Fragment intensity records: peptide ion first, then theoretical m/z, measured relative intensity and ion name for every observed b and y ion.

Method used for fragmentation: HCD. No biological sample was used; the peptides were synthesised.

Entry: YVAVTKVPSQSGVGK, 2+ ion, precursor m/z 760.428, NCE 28
147.113	0.080 = y1;
204.134	0.260 = y2;
263.139	0.170 = b2;
334.176	0.490 = b3;
360.224	0.040 = y4;
433.245	0.150 = b4;
534.292	0.100 = b5;
544.309	0.050 = y11^2;
593.843	0.120 = y12^2;
609.330	0.050 = b12^2;
629.362	0.480 = y13^2;
662.387	0.130 = b6;
678.896	0.080 = y14^2;
759.400	1.000 = y8;
761.456	0.370 = b7;
858.468	0.390 = y9;
986.563	0.200 = y10;
1073.599	0.050 = b10;
1087.611	0.490 = y11;
1186.679	0.100 = y12;
1217.652	0.070 = b12;
1257.716	0.200 = y13

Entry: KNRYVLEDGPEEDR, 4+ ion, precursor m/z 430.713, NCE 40
175.119	1.000 = y1;
281.658	0.043 = b4^2;
290.146	0.609 = y2;
323.146	0.152 = y5^2;
331.193	0.185 = b5^2;
387.735	0.250 = b6^2;
399.246	0.065 = b3;
419.188	0.761 = y3;
452.256	0.261 = b7^2;
509.769	0.130 = b8^2;
538.280	0.087 = b9^2;
548.231	0.696 = y4;
562.310	0.087 = b4;
661.378	0.217 = b5;
774.462	0.098 = b6;
903.505	0.076 = b7;
1075.553	0.011 = b9

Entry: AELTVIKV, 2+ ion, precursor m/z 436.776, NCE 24
118.086	0.070 = y1;
201.087	0.870 = b2;
246.181	0.260 = y2;
280.194	0.010 = y5^2;
314.171	0.140 = b3;
336.736	0.130 = y6^2;
359.265	0.160 = y3;
378.237	0.030 = b7^2;
401.258	0.020 = y7^2;
415.219	0.070 = b4;
458.334	0.200 = y4;
514.287	0.080 = b5;
559.381	0.600 = y5;
627.371	0.060 = b6;
672.465	1.000 = y6;
755.466	0.020 = b7;
801.508	0.080 = y7

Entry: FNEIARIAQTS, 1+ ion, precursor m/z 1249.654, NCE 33
262.119	0.420 = b2;
391.161	1.000 = b3;
504.245	0.470 = b4;
575.282	0.190 = b5;
675.378	0.110 = y6;
731.383	0.600 = b6;
844.468	0.160 = b7;
859.500	0.550 = y8;
915.505	0.080 = b8;
1043.563	0.150 = b9;
1144.611	0.300 = b10

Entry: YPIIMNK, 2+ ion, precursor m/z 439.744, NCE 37
147.113	0.280 = y1;
261.123	0.190 = b2;
261.156	1.000 = y2;
358.212	0.270 = y6^2;
374.207	0.050 = b3;
392.196	0.820 = y3;
487.292	0.030 = b4;
505.280	0.740 = y4;
618.364	0.360 = y5;
715.417	0.110 = y6

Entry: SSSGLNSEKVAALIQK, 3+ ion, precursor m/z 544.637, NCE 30
147.113	0.150 = y1;
175.071	0.420 = b2;
275.171	0.300 = y2;
319.125	0.040 = b4;
388.255	0.230 = y3;
432.209	0.090 = b5;
445.714	0.030 = b9^2;
501.340	0.240 = y4;
543.830	0.020 = y10^2;
572.377	0.570 = y5;
600.851	0.260 = y11^2;
643.414	1.000 = y6;
657.393	0.080 = y12^2;
685.904	0.120 = y13^2;
729.420	0.530 = y14^2;
742.482	0.430 = y7;
772.936	0.070 = y15^2;
890.421	0.130 = b9;
989.490	0.050 = b10;
1200.695	0.070 = y11

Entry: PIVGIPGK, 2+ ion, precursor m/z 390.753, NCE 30
147.113	0.270 = y1;
204.134	0.090 = y2;
211.144	0.220 = b2;
301.187	1.000 = y3;
310.213	0.030 = b3;
367.234	0.080 = b4;
414.271	0.030 = y4;
471.293	0.070 = y5;
480.318	0.020 = b5;
570.361	0.240 = y6;
634.392	0.050 = b7;
683.445	0.070 = y7

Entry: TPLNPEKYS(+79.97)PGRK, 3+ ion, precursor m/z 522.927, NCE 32
147.113	0.360 = y1;
199.108	0.250 = b2;
229.148	0.090 = y4^2;
303.214	0.050 = y2;
312.192	0.240 = b3;
426.235	0.360 = b4;
457.288	0.720 = y4;
458.226	0.130 = y7^2;
472.248	0.060 = b8^2;
571.274	1.000 = y9^2;
624.286	0.090 = y5;
628.295	0.570 = y10^2;
652.330	0.080 = b6;
733.364	0.140 = y12^2;
787.350	0.090 = y6;
1141.540	0.080 = y9